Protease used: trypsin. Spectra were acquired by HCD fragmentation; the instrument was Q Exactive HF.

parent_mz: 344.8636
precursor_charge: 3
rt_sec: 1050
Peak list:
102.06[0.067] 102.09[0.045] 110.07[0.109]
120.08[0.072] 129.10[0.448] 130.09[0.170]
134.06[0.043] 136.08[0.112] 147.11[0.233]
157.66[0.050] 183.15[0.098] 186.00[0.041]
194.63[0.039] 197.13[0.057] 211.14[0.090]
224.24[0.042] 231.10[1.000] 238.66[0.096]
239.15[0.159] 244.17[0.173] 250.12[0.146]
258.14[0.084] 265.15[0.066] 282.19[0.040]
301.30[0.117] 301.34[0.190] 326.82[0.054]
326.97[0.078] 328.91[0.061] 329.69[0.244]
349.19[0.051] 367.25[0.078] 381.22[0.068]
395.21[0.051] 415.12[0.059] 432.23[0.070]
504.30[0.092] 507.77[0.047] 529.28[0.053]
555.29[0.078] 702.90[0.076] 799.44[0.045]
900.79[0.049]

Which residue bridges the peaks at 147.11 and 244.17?
Observed difference: 97.06. Matching residue: proline (P). Residue mass: 97.05.

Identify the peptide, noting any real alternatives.
PLRHPGMPK (0.99)

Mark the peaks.
imm(H) = 110.07, y1-H2O = 129.10, y1-NH3 = 130.09, y1 = 147.11, a2 = 183.15, b2 = 211.14, y2 = 244.17, y5^2 = 265.15, b6^2 = 329.69, b3 = 367.25, b7^2 = 395.21, y4 = 432.23, b4 = 504.30, y5 = 529.28

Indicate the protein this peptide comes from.
Serine/threonine-protein kinase mTOR (Mtor, Q9JLN9), residues 551 to 559.

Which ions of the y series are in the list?
y1, y2, y4 and y5.

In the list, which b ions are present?
b2, b3, b4, b6 and b7.

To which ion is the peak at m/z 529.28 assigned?
The annotation at m/z 529.28 is y5, which stands for the last 5 residues (PGMPK), charge 1+.